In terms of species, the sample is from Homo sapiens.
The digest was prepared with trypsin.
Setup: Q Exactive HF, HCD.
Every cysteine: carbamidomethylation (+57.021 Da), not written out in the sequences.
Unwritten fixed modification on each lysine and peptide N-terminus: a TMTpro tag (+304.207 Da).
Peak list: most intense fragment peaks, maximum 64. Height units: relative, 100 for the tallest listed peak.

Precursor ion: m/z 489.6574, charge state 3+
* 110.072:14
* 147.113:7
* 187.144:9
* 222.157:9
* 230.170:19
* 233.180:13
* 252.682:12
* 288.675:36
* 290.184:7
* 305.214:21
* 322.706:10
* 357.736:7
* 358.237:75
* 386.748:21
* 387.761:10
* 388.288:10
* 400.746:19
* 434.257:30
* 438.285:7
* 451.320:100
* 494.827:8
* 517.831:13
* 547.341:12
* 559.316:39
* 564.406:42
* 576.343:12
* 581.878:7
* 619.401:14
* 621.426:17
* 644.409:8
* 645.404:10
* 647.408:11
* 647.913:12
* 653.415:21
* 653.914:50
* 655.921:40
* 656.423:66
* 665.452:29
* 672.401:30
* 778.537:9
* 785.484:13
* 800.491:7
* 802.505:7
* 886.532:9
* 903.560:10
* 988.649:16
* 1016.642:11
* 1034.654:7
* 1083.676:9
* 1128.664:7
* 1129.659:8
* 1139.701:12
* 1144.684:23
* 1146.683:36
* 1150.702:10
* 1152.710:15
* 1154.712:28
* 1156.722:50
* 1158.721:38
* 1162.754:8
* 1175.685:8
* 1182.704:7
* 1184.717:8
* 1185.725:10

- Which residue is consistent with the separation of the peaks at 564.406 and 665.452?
  The peaks are 101.046 apart, matching threonine (T) with residue mass 101.048.

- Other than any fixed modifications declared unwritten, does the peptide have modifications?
  No.

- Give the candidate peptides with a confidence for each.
  RDLLTLK
Confidence: very strong
Not ruled out: none in contention

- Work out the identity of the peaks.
  b(2)^2 at 288.675, cleaved tag at 305.214, y(1) at 451.320, y(6)-H2O^2 at 494.827, b(2)-NH3 at 559.316, y(2) at 564.406, b(2) at 576.343, y(3) at 665.452, b(3)-NH3 at 672.401, y(4) at 778.537, b(4)-NH3 at 785.484, b(4) at 802.505, b(5)-NH3 at 886.532, b(5) at 903.560, a(6) at 988.649, b(6) at 1016.642

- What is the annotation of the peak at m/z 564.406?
  The ion observed at m/z 564.406 is y(2). It represents the last 2 residues (LK), charge 1+.

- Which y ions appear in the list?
  y1, y2, y3 and y4.

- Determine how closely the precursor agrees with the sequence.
  m/z calculated: 489.6565. Resulting error: +1.8 ppm.